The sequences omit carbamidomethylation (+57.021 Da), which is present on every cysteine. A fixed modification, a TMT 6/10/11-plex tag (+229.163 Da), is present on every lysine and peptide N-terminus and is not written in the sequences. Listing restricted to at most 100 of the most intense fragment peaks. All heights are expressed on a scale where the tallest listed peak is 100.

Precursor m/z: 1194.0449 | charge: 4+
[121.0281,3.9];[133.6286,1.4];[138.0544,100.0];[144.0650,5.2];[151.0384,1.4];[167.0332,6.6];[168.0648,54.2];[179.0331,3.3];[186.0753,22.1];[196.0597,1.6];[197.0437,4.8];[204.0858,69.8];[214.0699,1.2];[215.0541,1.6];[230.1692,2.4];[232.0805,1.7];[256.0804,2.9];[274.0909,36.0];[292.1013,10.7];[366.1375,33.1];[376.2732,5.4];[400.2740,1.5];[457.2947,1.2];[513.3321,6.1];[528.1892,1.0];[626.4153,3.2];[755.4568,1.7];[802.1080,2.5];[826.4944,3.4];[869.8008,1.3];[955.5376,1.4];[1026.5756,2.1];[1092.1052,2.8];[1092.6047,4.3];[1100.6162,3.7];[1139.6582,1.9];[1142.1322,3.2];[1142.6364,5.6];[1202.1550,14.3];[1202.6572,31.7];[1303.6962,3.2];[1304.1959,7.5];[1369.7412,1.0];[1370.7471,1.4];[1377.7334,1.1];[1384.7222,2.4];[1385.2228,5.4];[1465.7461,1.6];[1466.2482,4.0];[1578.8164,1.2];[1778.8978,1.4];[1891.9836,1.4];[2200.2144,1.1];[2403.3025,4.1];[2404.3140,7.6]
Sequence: GLGFNLTELAEAEIHK, glycosylated (about 2571 Da of glycan, composition uncertain), taking the precursor as the M+2 isotope peak
Estimated confidence: 0.90
Other contenders: nothing close
Observed mass: 4772.150 Da
Annotation:
376.2732: y1+
513.3321: y2+
626.4153: y3+
755.4568: y4+
826.4944: y5+
955.5376: y6+
1026.5756: y7+
1139.6582: y8+
1369.7412: y10+
400.2740: b2+
457.2947: b3+
138.0544: oxonium HexNAc fragment
144.0650: oxonium HexNAc fragment
168.0648: oxonium HexNAc-2H2O
186.0753: oxonium HexNAc-H2O
204.0858: oxonium HexNAc
274.0909: oxonium NeuAc-H2O
292.1013: oxonium NeuAc
366.1375: oxonium HexHexNAc
528.1892: oxonium Hex2HexNAc
1100.6162: Y0++
1202.1550: Y1++
1303.6962: Y2++
1384.7222: Y3++
1465.7461: Y4++
2200.2144: Y0+
2403.3025: Y1+
230.1692: cleaved tag
1202.6572: Y1++ 13C
1304.1959: Y2++ 13C
1370.7471: y10+ 13C
1385.2228: Y3++ 13C
1466.2482: Y4++ 13C
2404.3140: Y1+ 13C

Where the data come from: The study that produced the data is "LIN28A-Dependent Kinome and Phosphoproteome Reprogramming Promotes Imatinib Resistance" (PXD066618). This one is from Homo sapiens. The protease here was trypsin. Instrument: Q Exactive Plus (fragmentation by HCD).